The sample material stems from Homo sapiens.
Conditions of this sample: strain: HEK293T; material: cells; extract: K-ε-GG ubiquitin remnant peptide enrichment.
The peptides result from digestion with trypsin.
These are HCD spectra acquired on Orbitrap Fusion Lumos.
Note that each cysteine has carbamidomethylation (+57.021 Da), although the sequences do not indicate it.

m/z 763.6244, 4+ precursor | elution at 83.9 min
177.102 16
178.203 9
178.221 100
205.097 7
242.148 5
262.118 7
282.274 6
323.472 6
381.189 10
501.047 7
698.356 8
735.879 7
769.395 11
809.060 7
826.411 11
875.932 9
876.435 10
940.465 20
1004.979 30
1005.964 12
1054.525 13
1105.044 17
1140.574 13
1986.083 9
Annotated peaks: 826.411 y14(2+), 875.932 y15(2+), 940.465 y16(2+), 1004.979 y17(2+), 1054.525 y18(2+), 1105.044 y19(2+), 1140.574 y20(2+), 205.097 b2, 262.118 b3, 177.102 a2, 876.435 y15(2+)+i
ID: GFGFVTYATVEEVDAAMNARPHK[+114.0429]VDGR - 90%
Mods: a diglycine remnant of ubiquitin on K23
Elemental formula: C133H203N39O42S
Calculated monoisotopic mass: 3050.4669 Da
Error: +0.5 ppm
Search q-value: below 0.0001
Measured neutral mass: 3050.468 Da
Stretches of unproven order: G1-F2, F4-Y7, D14-R27